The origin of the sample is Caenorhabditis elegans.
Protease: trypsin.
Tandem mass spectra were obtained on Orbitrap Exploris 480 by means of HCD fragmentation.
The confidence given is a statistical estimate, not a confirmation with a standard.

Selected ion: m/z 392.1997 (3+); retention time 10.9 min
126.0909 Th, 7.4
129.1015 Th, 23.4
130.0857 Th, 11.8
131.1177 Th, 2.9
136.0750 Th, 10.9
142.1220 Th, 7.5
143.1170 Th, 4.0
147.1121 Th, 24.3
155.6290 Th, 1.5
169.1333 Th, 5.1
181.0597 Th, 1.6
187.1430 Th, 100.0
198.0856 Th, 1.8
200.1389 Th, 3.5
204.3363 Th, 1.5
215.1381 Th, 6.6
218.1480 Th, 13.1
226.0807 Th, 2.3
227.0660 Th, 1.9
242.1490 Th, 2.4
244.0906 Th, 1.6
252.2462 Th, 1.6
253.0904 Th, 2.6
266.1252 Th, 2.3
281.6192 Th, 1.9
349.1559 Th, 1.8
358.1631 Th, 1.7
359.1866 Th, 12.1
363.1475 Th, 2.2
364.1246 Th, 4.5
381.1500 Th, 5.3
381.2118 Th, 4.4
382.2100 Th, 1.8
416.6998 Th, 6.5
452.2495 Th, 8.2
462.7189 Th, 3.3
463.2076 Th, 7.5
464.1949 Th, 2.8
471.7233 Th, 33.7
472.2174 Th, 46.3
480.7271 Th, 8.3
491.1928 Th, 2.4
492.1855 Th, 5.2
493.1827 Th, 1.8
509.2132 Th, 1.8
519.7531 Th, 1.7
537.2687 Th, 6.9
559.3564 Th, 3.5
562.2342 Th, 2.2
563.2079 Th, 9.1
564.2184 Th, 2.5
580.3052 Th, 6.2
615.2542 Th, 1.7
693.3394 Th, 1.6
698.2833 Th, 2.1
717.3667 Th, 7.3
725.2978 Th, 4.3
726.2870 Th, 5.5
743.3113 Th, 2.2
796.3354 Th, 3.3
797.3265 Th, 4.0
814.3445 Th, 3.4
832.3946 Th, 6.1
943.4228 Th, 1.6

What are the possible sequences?
TIQDHQAYAK 0.99

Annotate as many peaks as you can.
y1-H2O 129.1015; y1-NH3 130.0857; immonium Y 136.0750; y1 147.1121; a2 187.1430; y2-H2O 200.1389; b2 215.1381; y2 218.1480; internal-IQ 242.1490; internal-QD 244.0906; internal-DH 253.0904; internal-HQ 266.1252; y6++ 359.1866; internal-QDH 381.1500; y3 381.2118; y7++ 416.6998; y4 452.2495; y8-H2O++ 471.7233; y8-NH3++ 472.2174; y8++ 480.7271; y9++ 537.2687; y5 580.3052; y6 717.3667; y7 832.3946; y8-NH3 943.4228

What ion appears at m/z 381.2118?
m/z 381.2118 is y3: the last 3 residues (YAK), charge 1+.

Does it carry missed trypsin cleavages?
The peptide contains none.

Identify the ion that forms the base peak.
The signal at m/z 187.1430 corresponds to a2, namely the first 2 residues (TI), charge 1+, minus CO.

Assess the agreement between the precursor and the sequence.
m/z calculated: 392.1999. Resulting error: -0.5 ppm.